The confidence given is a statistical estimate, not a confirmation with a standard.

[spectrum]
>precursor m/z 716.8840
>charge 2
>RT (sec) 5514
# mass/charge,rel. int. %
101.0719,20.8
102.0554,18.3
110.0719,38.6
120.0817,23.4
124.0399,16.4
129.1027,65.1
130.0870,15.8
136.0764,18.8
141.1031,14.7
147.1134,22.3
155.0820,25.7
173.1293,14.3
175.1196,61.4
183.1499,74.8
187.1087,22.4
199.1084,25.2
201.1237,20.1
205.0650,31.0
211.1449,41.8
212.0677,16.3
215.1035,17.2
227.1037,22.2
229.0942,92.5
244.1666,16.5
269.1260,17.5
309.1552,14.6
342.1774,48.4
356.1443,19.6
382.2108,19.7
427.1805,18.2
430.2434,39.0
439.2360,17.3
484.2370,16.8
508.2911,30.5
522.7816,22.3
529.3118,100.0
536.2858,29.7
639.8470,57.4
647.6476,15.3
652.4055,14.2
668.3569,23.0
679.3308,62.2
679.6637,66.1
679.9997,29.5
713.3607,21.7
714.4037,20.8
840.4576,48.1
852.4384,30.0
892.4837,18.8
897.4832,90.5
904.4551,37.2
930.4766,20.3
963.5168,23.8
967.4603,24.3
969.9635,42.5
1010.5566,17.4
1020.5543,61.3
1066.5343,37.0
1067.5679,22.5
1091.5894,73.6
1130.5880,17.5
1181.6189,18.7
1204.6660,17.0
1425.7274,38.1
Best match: NNLAGAEELFARK
P(correct): 0.98
Elemental formula: C62H101N19O20; Precursor mass error: +4.5 ppm; Matched intensity: 24%; Cleavages seen: 6 of 12; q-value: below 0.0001; Residues the ladder does not order: E7-R12
Ion assignments: 147.1134 [y1], 892.4837 [y7], 963.5168 [y8], 1020.5543 [y9], 1091.5894 [y10], 1204.6660 [y11], 229.0942 [b2], 342.1774 [b3], 129.1027 [y1-H2O], 130.0870 [y1-NH3], 212.0677 [b2-NH3], 102.0554 [imm. E], 120.0817 [imm. F]
Probable second peptide in the scan: PGPGGGLGPVDVPSAR (2+), giving 155.0820 [b2], 175.1196 [y1], 309.1552 [b4], 430.2434 [y4], 529.3118 [y5], 536.2858 [b7], 840.4576 [y8], 897.4832 [y9], 904.4551 [b11]

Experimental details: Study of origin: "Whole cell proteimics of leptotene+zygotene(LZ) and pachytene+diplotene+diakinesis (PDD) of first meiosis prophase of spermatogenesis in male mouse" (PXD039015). The analysed material came from Mus musculus. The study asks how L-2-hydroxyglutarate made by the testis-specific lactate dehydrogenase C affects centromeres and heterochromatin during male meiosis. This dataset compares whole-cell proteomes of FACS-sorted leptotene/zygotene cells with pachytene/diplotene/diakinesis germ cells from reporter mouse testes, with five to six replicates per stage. The enzyme used for digestion was trypsin. Mass spectrometer: Q Exactive Plus. Fragmentation method: HCD.